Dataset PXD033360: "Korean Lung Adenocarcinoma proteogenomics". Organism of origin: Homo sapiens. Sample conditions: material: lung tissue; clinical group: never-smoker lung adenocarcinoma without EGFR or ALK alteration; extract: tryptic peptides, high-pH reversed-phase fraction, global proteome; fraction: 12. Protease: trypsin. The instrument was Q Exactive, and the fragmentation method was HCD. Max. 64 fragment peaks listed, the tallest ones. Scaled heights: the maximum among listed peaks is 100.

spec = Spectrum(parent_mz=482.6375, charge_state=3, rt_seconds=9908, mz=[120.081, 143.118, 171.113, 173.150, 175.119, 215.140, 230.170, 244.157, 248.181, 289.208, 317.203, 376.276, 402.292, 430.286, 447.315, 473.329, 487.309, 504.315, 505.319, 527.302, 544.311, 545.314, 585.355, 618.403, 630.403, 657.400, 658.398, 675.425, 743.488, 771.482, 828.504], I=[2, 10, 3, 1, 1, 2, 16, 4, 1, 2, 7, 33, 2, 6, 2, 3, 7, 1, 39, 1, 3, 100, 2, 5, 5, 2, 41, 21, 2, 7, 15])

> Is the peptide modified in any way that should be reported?
Reportable modification: yes; a TMT 6/10/11-plex tag on the N-terminus and a TMT 6/10/11-plex tag on K9.

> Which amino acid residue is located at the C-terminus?
K, that is, lysine.

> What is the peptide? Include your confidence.
[TMT6plex]-SLDLLGLEK[TMT6plex] 99%

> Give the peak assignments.
b3 at 545.314, b4 at 658.398, y2 at 505.319, y1 at 376.276, y4 at 675.425, intact tag at 230.170, b6 at 828.504, int LG-CO at 143.118, b5 at 771.482, b1 at 317.203, y2-H2O at 487.309, b2 at 430.286, a4 at 630.403, y3 at 618.403, y2-H2O^2+ at 244.157, int LG at 171.113, a2 at 402.292, a5 at 743.488, a1 at 289.208, b3-H2O at 527.302

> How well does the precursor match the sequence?
We calculate m/z 482.6375, so the error is 0.0 ppm.

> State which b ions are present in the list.
b1, b2, b3, b4, b5 and b6.